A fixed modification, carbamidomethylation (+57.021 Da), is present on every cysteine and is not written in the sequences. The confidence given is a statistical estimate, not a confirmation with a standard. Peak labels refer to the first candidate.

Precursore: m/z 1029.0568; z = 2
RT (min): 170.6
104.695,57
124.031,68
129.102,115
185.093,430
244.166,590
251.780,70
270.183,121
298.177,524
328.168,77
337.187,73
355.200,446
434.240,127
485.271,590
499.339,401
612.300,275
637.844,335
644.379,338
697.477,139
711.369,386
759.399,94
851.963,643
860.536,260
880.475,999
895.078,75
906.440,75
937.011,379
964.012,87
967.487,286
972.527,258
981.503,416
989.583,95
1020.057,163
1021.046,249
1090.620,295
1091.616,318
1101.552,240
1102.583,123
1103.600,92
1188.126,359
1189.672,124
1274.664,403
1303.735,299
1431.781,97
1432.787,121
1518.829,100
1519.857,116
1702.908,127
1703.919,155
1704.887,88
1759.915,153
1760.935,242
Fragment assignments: 244.166 [y2 +PK], 499.339 [y4 +RV], 697.477 [y6 +VV], 860.536 [y7 +Y], 989.583 [y8 +E], 1090.620 [y9 +T], 1189.672 [y10 +V], 1303.735 [y11 +N], 1431.781 [y12 +Q], 1518.829 [y13 +S], 1702.908 [y15 +PS], 851.963 [y15^2], 1759.915 [y16 +G], 880.475 [y16^2], 937.011 [y17^2 +L], 972.527 [y18^2 +A], 185.093 [b2 +[Acetyl]-AA], 298.177 [b3 +L], 355.200 [b4 +G], 967.487 [b10], 129.102 [y1-H2O], 964.012 [y18-NH3^2], 337.187 [b4-H2O], 434.240 [b5-H2O], 270.183 [a3], 1020.057 [p-H2O^2], 1091.616 [y9+i], 1432.787 [y12+i], 1703.919 [y15+i]
Best match: [Acetyl]-AALGPSSQNVTEYVVRVPK (prob. 0.99)
Modified residues: acetylation on the N-terminus
Formula: C91H149N25O29
Precursor error: +1.8 ppm
Share of listed intensity explained: 62%
Backbone bonds with an ion: 14 of 18
Order taken from the database: P5-S6, R16-V17, P18-K19

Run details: The sample is from Homo sapiens. Conditions of this sample: method: Q Exactive, LC-MS/MS. Proteolysis was carried out with trypsin. The method of fragmentation was HCD.